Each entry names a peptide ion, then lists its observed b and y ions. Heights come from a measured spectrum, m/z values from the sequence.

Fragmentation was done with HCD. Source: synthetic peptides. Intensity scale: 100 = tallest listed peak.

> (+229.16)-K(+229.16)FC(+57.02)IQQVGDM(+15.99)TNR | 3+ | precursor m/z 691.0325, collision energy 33
175.119	30	y1
289.162	17	y2
294.218	12	b1 2+
367.752	11	b2 2+
390.210	9	y3
404.685	2	y7 2+
447.767	75	b3 2+
504.309	38	b4 2+
537.245	26	y4
568.339	89	b5 2+
587.428	8	b1
589.285	2	y10 2+
632.368	100	b6 2+
681.902	40	b7 2+
709.293	20	y6
710.413	9	b8 2+
767.926	61	b9 2+
808.362	12	y7
894.527	6	b3
936.420	7	y8
1007.611	8	b4
1064.479	6	y9
1135.670	7	b5

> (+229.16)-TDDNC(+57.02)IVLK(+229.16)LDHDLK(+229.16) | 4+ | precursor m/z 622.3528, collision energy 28
331.218	1	b1
371.226	76	y4 2+
376.276	31	y1
428.740	10	y5 2+
442.943	7	y7 3+
446.245	7	b2
480.638	19	y8 3+
485.282	10	y6 2+
489.360	40	y2
513.661	30	y9 3+
551.355	9	y10 3+
561.272	18	b3
604.387	34	y3
604.699	12	y11 3+
628.341	36	b12 3+
642.713	18	y12 3+
663.911	45	y7 2+
666.684	54	b13 3+
675.315	21	b4
681.055	4	y13 3+
704.378	7	b14 3+
720.453	73	y8 2+
741.446	19	y4
759.424	15	b9 2+
769.987	100	y9 2+
815.966	4	b10 2+
826.529	15	y10 2+
835.345	37	b5
856.473	9	y5
873.479	33	b11 2+
906.544	3	y11 2+
948.429	16	b6
969.557	6	y6
1047.498	6	b7

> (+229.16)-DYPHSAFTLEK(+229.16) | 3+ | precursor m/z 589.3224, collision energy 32
345.197	13	b1
371.690	77	b4 2+
376.276	52	y1
415.206	100	b5 2+
450.724	80	b6 2+
505.318	82	y2
508.260	49	b2
524.258	41	b7 2+
574.782	18	b8 2+
581.327	4	y8 2+
605.313	26	b3
618.402	70	y3
629.853	2	y9 2+
631.324	5	b9 2+
695.846	6	b10 2+
711.385	2	y10 2+
719.450	93	y4
742.372	20	b4
829.404	5	b5
866.518	65	y5
900.441	4	b6
937.556	29	y6
1024.588	31	y7

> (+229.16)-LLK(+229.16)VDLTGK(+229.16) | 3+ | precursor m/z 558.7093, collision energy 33
343.254	6	b1
376.276	1	y1
407.302	7	b3 2+
433.297	7	y2
456.338	4	b2
456.836	8	b4 2+
514.349	100	b5 2+
534.345	9	y3
570.891	9	b6 2+
609.895	5	y7 2+
621.415	6	b7 2+
647.429	43	y4
649.926	2	b8 2+
666.437	16	y8 2+
762.456	7	y5
861.524	3	y6
1027.692	1	b5

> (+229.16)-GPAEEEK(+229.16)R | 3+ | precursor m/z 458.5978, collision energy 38
175.119	72	y1
266.692	100	y2 2+
287.192	40	b1
331.213	34	y3 2+
384.244	6	b2
395.735	55	y4 2+
455.282	35	b3
495.775	7	y6 2+
544.301	32	y7 2+
584.324	54	b4
600.337	38	b7 2+
713.367	27	b5
842.409	15	b6

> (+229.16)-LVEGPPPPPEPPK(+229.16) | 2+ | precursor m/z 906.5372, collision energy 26
343.254	14	b1
376.276	15	y1
442.323	18	b2
447.268	2	y6 2+
473.328	7	y2
495.795	8	y7 2+
544.321	8	y8 2+
570.381	100	y3
571.365	41	b3
592.847	22	y9 2+
621.358	2	y10 2+
628.387	37	b4
699.424	1	y4
725.440	24	b5
735.414	2	y12 2+
796.477	6	y5
822.492	8	b6
893.529	19	y6
919.545	3	b7
990.582	24	y7
1016.598	1	b8
1087.635	22	y8
1184.688	17	y9
1241.709	18	y10
1242.693	66	b10
1339.746	1	b11
1370.752	7	y11
1469.820	4	y12

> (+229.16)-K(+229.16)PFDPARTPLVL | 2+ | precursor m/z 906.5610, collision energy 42
231.170	16	y2
441.307	8	y4
542.355	2	y5
557.837	4	b6 2+
587.428	67	b1
635.887	3	b7 2+
684.481	2	b2
698.456	3	y6
769.493	1	y7
791.479	5	b10 2+
831.549	4	b3
866.546	100	y8
946.576	37	b4
1114.666	2	b6
1225.694	7	y11

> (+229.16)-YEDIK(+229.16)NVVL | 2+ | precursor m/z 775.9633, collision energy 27
231.170	2	y2
393.234	7	b1
522.276	7	b2
554.326	7	b5 2+
611.348	18	b6 2+
637.303	30	b3
660.882	75	b7 2+
710.416	100	b8 2+
750.387	3	b4
801.540	3	y5
914.624	13	y6
1029.651	3	y7
1158.693	3	y8

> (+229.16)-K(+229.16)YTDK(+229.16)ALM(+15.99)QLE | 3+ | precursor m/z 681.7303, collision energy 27
148.060	33	y1
261.145	28	y2
294.218	15	b1 2+
375.749	10	b2 2+
389.203	13	y3
426.273	10	b3 2+
483.787	100	b4 2+
536.238	10	y4
587.428	8	b1
662.416	21	b5 2+
697.934	26	b6 2+
728.881	5	y10 2+
754.476	41	b7 2+
827.994	26	b8 2+
892.023	18	b9 2+
966.566	5	b4

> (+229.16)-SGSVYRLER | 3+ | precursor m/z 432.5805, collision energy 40
175.119	80	y1
287.177	2	y4 2+
304.162	14	y2
317.202	6	b1
368.709	4	y5 2+
374.224	22	b2
417.246	41	y3
418.243	11	y6 2+
440.248	22	b6 2+
461.256	100	b3
461.759	3	y7 2+
490.270	13	y8 2+
496.790	3	b7 2+
560.324	38	b4
561.311	24	b8 2+
573.347	1	y4
723.387	5	b5